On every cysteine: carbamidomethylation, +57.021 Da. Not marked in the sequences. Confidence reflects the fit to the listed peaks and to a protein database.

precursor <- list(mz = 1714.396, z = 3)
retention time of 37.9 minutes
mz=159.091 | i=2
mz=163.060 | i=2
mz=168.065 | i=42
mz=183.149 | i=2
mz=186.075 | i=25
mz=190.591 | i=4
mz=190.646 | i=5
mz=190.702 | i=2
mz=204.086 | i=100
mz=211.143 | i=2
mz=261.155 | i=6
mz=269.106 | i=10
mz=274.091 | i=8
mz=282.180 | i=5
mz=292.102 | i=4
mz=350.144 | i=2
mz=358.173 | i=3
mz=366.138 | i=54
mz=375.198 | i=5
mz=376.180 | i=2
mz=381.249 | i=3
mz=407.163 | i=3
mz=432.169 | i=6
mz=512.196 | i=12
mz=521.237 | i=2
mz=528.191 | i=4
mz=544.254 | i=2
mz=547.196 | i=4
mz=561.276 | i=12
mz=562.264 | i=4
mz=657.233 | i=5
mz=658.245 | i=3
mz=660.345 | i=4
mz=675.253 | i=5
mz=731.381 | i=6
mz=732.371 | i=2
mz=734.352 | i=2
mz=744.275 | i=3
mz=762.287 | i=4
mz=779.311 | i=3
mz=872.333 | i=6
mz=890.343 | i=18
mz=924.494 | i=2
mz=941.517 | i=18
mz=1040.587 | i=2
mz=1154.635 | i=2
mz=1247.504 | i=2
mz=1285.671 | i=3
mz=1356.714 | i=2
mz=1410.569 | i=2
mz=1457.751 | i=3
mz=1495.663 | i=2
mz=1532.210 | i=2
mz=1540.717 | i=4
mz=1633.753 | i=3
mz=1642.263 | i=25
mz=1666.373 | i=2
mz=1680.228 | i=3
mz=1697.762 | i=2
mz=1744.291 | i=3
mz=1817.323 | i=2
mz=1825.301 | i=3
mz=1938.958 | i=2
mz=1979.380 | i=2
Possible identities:
- MHYDQSQPPYYN[+2059.7349]VTAMNVPIAVWNGGK via the M+1 peak (90%)
Modifications: an N-glycan of composition HexNAc4Hex5Fuc1NeuAc1 on N12
Elemental formula: C218H331N41O97S2
Theoretical neutral mass: 5139.1670 Da
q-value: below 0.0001
Measured neutral mass: 5140.166 Da (M+1 peak)
Residues the ladder does not order: M1-H2, P8-Y10, N12-V13, P19-I20, G25-K27
Peaks accounted for:
mz=159.091 | i=2 | ann=immonium W
mz=163.060 | i=2 | ann=n/a
mz=168.065 | i=42 | ann=HexNAc-2H2O
mz=183.149 | i=2 | ann=PI-CO internal
mz=186.075 | i=25 | ann=HexNAc-H2O
mz=190.591 | i=4 | ann=n/a
mz=190.646 | i=5 | ann=n/a
mz=190.702 | i=2 | ann=n/a
mz=204.086 | i=100 | ann=HexNAc
mz=211.143 | i=2 | ann=PI internal
mz=261.155 | i=6 | ann=y3
mz=269.106 | i=10 | ann=b2
mz=274.091 | i=8 | ann=NeuAc-H2O
mz=282.180 | i=5 | ann=PIA internal
mz=292.102 | i=4 | ann=NeuAc
mz=350.144 | i=2 | ann=n/a
mz=358.173 | i=3 | ann=y4-NH3
mz=366.138 | i=54 | ann=HexHexNAc
mz=375.198 | i=5 | ann=y4
mz=376.180 | i=2 | ann=n/a
mz=381.249 | i=3 | ann=VPIA internal
mz=407.163 | i=3 | ann=n/a
mz=432.169 | i=6 | ann=b3
mz=512.196 | i=12 | ann=HexHexNAcFuc
mz=521.237 | i=2 | ann=PPYY internal
mz=528.191 | i=4 | ann=Hex2HexNAc
mz=544.254 | i=2 | ann=y5-NH3
mz=547.196 | i=4 | ann=b4
mz=561.276 | i=12 | ann=y5
mz=562.264 | i=4 | ann=n/a
mz=657.233 | i=5 | ann=HexHexNAcNeuAc
mz=658.245 | i=3 | ann=n/a
mz=660.345 | i=4 | ann=y6
mz=675.253 | i=5 | ann=b5
mz=731.381 | i=6 | ann=y7
mz=732.371 | i=2 | ann=n/a
mz=734.352 | i=2 | ann=PPYYNV internal
mz=744.275 | i=3 | ann=b6-H2O
mz=762.287 | i=4 | ann=b6
mz=779.311 | i=3 | ann=n/a
mz=872.333 | i=6 | ann=b7-H2O
mz=890.343 | i=18 | ann=b7
mz=924.494 | i=2 | ann=y9-NH3
mz=941.517 | i=18 | ann=y9
mz=1040.587 | i=2 | ann=y10
mz=1154.635 | i=2 | ann=y11
mz=1247.504 | i=2 | ann=b10
mz=1285.671 | i=3 | ann=y12
mz=1356.714 | i=2 | ann=y13
mz=1410.569 | i=2 | ann=b11
mz=1457.751 | i=3 | ann=y14
mz=1495.663 | i=2 | ann=n/a
mz=1532.210 | i=2 | ann=n/a
mz=1540.717 | i=4 | ann=Y0^2+
mz=1633.753 | i=3 | ann=n/a
mz=1642.263 | i=25 | ann=Y1^2+
mz=1666.373 | i=2 | ann=n/a
mz=1680.228 | i=3 | ann=n/a
mz=1697.762 | i=2 | ann=n/a
mz=1744.291 | i=3 | ann=n/a
mz=1817.323 | i=2 | ann=n/a
mz=1825.301 | i=3 | ann=n/a
mz=1938.958 | i=2 | ann=n/a
mz=1979.380 | i=2 | ann=n/a

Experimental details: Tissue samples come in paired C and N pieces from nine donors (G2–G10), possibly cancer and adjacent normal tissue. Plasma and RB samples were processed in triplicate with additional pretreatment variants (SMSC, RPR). Digestion: trypsin. Fragment ions were generated by HCD.